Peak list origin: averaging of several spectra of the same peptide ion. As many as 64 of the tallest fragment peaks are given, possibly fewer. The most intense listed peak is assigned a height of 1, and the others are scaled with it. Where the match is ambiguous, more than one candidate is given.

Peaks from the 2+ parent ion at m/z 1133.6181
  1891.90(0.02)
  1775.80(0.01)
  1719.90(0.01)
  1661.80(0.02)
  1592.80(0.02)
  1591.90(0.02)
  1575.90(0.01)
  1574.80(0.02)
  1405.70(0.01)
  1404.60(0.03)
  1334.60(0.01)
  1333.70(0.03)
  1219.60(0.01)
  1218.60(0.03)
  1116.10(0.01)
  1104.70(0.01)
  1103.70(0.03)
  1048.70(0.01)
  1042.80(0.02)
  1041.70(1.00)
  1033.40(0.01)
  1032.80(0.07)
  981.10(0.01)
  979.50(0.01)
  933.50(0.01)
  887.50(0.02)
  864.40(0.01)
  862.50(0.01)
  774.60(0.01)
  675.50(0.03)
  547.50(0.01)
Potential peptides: {"AIPPILSGLADDSELVQTASLR": 0.99}
PTMs: none
Theoretical neutral mass: 2265.2216 Da
Explained intensity: 89%
Bonds covered: 10 of 21
Species: Schizosaccharomyces pombe
Residues the ladder does not order: A1-I2, P3-S7, G8-L9, S13-E14, L15-V16, T18-A19, S20-R22
Peak annotations: 675.50 y6, 887.50 y8, 1032.80 y20-H2O^2, 1041.70 y20^2, 1103.70 y10, 1104.70 y10+i, 1218.60 y11, 1219.60 y11+i, 1333.70 y12, 1334.60 y12+i, 1404.60 y13, 1405.70 y13+i, 1574.80 y15, 1575.90 y15+i, 1591.90 b16, 1592.80 b16+i, 1719.90 b17, 1891.90 b19

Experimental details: The sample originates from Schizosaccharomyces pombe. Spectra were acquired by CID fragmentation. The fragment scans are low resolution (about ±0.5 m/z).